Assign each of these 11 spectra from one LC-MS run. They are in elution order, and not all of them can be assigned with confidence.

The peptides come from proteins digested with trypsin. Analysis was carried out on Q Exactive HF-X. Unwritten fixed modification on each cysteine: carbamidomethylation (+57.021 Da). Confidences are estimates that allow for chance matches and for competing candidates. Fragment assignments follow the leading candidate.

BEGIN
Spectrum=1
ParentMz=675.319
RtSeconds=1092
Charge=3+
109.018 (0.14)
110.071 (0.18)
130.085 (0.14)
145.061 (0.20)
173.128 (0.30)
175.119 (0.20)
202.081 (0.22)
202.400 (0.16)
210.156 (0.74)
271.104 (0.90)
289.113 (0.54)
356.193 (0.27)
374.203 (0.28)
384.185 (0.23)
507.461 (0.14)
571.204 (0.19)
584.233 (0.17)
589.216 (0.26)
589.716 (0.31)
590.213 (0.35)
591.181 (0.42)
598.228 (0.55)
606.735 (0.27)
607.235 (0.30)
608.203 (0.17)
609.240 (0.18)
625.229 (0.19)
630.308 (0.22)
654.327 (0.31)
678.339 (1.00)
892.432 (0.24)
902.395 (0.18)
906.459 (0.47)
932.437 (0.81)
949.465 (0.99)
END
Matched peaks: no assignments
Interpretation: not identified
Precursor neutral mass: 2022.935 Da

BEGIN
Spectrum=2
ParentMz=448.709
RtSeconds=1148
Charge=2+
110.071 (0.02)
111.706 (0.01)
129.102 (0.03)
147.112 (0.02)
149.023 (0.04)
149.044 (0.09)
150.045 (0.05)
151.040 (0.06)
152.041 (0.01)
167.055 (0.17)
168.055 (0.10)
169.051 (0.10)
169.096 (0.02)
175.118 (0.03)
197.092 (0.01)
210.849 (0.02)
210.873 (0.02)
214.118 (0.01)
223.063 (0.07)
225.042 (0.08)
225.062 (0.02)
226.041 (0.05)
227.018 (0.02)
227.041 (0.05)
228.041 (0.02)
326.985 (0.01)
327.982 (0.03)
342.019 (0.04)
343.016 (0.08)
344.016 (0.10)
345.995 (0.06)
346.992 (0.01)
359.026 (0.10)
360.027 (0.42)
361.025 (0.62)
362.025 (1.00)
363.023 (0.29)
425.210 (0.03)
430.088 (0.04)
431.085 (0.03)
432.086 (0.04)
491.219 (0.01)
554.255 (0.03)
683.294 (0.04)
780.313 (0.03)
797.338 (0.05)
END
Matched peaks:
175.118: y1 +R
425.210: y3 +SY
554.255: y4 +E
683.294: y5 +E
797.338: y6 +N
214.118: b2 +VN
780.313: y6-NH3
197.092: b2-NH3
Interpretation: VNEESYR (fairly high, 90%)
Modifications: none | Calculated mass: 895.4036 Da | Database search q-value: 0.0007 | Precursor neutral mass: 895.403 Da | Order not fixed by the main ion series: S5-Y6

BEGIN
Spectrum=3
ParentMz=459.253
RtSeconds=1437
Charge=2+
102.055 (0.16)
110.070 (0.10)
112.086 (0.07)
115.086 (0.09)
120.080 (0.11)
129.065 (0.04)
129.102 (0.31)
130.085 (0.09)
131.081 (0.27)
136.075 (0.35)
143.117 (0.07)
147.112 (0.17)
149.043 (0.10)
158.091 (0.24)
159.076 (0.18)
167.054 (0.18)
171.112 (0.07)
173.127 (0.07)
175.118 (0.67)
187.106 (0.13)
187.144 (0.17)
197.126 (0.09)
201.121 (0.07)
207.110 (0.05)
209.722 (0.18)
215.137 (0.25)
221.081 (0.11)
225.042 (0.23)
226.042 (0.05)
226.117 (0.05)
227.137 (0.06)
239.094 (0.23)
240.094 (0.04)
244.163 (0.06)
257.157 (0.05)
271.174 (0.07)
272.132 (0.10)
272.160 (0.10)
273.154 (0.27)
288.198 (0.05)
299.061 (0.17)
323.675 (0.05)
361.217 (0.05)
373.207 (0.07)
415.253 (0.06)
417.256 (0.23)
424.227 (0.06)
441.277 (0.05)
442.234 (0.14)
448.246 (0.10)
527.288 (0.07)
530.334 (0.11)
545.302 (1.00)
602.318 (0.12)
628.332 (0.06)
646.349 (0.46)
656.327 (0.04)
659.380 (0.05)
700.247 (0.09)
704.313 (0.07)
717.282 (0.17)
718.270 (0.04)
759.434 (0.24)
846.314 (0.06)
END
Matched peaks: no assignments
Interpretation: none found
Precursor neutral mass: 916.491 Da

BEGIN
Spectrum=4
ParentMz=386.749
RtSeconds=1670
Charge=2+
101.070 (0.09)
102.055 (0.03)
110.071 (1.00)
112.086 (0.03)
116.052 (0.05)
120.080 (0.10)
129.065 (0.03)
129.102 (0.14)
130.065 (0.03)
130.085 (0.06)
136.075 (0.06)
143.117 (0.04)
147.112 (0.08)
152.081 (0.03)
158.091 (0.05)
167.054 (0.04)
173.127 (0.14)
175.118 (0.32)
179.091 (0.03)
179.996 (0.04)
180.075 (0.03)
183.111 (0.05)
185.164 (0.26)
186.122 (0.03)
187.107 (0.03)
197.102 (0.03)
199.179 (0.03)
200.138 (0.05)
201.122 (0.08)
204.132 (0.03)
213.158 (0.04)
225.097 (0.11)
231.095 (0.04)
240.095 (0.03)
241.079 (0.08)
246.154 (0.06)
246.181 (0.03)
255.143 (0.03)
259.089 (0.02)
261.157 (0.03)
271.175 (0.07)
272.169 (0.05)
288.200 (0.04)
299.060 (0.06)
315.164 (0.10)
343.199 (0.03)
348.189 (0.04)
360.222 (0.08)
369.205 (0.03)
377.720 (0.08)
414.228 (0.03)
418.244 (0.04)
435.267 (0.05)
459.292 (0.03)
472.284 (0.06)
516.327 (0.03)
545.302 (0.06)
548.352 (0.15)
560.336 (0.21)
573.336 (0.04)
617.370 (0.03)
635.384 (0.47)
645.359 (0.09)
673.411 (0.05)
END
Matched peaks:
147.112: y1 +K
246.181: y2 +V
360.222: y3 +N
459.292: y4 +V
560.336: y5 +T
213.158: b2 +VI
129.102: y1-H2O
130.085: y1-NH3
343.199: y3-NH3
185.164: a2
Interpretation: VITVNVK (fairly high, 85%); else VLSLNVK (very low, 5%)
The fragments do not clearly separate these candidates.
Modifications: none | Calculated mass: 771.4854 Da | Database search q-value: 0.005 | Precursor neutral mass: 771.483 Da | Order not fixed by the main ion series: V1-I2

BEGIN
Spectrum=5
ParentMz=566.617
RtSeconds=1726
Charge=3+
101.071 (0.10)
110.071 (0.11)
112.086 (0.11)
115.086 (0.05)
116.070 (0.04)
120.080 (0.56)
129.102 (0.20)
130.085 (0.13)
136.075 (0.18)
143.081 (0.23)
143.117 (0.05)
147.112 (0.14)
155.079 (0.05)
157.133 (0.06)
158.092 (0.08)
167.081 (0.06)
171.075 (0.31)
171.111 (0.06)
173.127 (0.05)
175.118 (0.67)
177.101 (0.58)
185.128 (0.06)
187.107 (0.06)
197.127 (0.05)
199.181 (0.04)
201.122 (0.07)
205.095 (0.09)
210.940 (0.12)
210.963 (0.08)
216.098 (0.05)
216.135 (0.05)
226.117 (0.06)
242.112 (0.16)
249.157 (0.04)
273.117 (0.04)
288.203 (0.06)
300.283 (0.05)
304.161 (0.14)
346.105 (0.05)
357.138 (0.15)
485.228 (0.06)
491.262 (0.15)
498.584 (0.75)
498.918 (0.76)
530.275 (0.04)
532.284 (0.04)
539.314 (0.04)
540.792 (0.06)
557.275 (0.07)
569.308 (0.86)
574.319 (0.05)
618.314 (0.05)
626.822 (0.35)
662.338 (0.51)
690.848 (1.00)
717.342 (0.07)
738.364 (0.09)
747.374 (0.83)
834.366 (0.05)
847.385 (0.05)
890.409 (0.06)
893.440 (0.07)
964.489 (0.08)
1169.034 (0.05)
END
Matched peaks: no assignments
Interpretation: unidentified
Precursor neutral mass: 1696.829 Da

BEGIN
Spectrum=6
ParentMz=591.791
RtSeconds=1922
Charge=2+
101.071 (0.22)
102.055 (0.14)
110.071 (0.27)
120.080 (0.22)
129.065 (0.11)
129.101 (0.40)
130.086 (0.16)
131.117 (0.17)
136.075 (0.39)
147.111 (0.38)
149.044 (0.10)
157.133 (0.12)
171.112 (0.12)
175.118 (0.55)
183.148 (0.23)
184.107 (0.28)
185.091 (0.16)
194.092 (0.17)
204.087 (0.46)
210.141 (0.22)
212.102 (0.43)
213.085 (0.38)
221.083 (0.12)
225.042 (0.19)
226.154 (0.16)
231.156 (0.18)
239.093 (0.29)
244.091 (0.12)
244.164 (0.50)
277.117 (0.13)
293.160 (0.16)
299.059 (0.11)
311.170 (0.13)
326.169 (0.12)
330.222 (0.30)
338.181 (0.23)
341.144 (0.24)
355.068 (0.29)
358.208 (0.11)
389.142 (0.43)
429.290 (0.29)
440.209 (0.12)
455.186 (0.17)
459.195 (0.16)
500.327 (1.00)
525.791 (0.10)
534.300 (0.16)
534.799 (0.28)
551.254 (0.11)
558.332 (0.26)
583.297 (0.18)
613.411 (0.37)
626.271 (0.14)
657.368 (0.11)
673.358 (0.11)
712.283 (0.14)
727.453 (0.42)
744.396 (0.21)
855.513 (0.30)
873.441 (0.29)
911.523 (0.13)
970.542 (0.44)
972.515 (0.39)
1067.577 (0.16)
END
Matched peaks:
147.111: y1 +K
244.164: y2 +P
358.208: y3 +N
657.368: y5 +WL
389.142: b3 +LCD
712.283: b5 +HW
129.101: y1-H2O
130.086: y1-NH3
226.154: y2-H2O
110.071: imm. H
Interpretation: LCDHWLNPK (fairly high, 90%)
Modifications: only the fixed ones | Calculated mass: 1181.5652 Da | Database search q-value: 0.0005 | Precursor neutral mass: 1181.567 Da | Order not fixed by the main ion series: L1-D3

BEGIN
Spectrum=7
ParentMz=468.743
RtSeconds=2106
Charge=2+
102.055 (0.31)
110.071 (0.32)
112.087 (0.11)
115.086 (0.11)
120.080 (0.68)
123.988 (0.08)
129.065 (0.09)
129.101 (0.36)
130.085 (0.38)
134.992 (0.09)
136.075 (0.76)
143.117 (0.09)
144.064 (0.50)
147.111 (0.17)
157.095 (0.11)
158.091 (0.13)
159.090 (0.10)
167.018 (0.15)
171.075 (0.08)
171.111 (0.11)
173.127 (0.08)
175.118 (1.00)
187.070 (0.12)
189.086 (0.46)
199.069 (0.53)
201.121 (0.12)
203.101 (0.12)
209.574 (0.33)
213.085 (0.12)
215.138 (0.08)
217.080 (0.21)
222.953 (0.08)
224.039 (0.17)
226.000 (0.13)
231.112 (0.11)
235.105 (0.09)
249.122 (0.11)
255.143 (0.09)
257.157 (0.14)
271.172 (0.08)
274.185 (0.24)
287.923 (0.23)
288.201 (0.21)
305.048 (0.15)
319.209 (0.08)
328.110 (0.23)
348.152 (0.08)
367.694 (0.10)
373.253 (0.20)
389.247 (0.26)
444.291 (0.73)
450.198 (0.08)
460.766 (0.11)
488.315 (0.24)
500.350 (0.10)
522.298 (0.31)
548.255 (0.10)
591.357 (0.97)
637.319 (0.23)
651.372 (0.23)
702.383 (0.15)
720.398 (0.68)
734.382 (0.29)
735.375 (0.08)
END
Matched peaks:
175.118: y1 +R
288.201: y2 +L
522.298: y4 +SF
637.319: y5 +D
734.382: y6 +P
367.694: y6²⁺
203.101: b2 +TT
158.091: y1-NH3
271.172: y2-NH3
112.087: imm. R-NH3
120.080: imm. F
Interpretation: TTPDSFLR (medium, 75%); else SEEFIVGR (very low, 10%)
The fragments do not clearly separate these candidates.
Precursor neutral mass: 935.471 Da

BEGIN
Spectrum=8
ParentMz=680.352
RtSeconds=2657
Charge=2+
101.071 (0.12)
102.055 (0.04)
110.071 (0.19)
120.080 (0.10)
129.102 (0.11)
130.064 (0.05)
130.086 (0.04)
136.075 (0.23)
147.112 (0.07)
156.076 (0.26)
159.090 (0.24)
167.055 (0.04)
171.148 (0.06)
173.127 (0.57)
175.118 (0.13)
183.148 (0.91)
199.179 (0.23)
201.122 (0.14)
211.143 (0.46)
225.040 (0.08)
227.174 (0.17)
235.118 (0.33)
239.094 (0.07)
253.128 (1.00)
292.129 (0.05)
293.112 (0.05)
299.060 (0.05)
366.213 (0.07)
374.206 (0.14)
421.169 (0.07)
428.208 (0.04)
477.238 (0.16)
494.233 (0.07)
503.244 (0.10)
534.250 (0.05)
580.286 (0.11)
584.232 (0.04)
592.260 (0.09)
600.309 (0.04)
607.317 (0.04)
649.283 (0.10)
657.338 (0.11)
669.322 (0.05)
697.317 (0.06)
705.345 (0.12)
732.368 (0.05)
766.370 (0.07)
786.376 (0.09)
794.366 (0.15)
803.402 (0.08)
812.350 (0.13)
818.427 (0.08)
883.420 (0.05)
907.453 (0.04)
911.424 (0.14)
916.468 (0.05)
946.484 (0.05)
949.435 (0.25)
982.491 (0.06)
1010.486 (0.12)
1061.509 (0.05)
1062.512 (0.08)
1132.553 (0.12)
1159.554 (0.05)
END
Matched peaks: no assignments
Interpretation: unknown
Precursor neutral mass: 1358.689 Da

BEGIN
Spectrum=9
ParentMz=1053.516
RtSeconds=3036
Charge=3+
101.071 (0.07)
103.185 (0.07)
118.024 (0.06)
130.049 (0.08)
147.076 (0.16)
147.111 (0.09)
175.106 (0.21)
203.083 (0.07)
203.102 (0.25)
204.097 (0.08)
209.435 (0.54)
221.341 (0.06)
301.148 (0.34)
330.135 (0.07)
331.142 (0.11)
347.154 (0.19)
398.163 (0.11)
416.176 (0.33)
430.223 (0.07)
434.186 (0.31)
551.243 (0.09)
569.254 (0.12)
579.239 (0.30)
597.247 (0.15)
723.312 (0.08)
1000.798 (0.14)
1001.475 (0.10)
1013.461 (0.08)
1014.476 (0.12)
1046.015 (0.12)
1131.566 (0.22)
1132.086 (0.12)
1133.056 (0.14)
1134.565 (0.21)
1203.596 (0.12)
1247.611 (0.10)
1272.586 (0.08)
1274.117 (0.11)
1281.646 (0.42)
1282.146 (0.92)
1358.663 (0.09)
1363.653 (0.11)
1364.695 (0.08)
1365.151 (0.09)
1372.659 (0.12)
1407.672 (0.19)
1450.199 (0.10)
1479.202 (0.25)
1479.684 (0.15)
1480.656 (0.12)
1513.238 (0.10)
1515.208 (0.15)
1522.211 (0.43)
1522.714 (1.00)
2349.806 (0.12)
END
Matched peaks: no assignments
Interpretation: unassigned
Precursor neutral mass: 3157.526 Da

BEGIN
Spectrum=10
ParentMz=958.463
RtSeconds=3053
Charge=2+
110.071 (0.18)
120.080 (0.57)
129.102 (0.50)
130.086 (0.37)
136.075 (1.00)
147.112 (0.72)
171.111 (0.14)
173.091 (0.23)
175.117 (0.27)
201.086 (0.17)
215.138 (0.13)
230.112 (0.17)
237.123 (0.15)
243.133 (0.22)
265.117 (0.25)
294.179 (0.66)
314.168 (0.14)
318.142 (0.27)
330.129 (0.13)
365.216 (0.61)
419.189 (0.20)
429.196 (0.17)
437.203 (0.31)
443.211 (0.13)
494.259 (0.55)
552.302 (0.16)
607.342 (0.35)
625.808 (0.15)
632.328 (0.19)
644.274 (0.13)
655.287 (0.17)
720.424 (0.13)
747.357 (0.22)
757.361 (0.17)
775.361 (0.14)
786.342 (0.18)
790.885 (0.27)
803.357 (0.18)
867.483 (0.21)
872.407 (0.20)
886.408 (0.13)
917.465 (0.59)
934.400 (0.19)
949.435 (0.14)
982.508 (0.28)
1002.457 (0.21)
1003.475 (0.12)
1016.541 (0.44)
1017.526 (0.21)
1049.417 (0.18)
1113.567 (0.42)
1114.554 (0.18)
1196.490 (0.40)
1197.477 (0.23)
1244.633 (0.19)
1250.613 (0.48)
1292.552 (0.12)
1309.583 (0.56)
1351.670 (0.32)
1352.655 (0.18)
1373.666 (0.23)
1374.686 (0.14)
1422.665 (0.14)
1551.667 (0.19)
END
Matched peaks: no assignments
Interpretation: unassigned
Precursor neutral mass: 1914.911 Da

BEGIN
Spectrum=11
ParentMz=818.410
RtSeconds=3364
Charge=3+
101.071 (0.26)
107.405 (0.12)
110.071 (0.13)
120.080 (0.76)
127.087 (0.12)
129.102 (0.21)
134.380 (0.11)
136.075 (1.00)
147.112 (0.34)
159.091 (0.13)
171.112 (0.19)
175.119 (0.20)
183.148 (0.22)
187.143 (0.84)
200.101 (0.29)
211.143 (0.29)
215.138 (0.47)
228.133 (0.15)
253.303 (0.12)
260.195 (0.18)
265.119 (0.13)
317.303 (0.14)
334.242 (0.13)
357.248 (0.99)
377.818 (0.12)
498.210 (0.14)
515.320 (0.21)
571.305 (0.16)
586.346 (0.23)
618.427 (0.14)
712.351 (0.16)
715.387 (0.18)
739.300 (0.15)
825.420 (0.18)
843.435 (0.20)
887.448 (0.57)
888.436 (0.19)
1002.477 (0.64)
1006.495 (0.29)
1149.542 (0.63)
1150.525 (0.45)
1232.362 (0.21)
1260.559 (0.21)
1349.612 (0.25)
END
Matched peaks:
147.112: y1 +K
260.195: y2 +L
357.248: y3 +P
515.320: y5 +GT
586.346: y6 +A
715.387: y7 +E
887.448: y9 +GD
1002.477: y10 +D
1149.542: y11 +F
215.138: b2 +TL
843.435: b8
1006.495: b9 +Y
129.102: y1-H2O
1260.559: y12-NH3
712.351: b7-H2O
825.420: b8-H2O
187.143: a2
171.112: internal VA
183.148: internal PL-CO
200.101: internal AQ
211.143: internal PL
101.071: imm. Q
120.080: imm. F
136.075: imm. Y
Interpretation: TLLDEGTLYVAQFDGDEAGTPLK (high, 99%)
Modifications: none | Calculated mass: 2452.2010 Da | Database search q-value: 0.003 | Precursor neutral mass: 2452.208 Da | Order not fixed by the main ion series: T1-L2, L3-L8, V10-Q12, G15-D16, G19-T20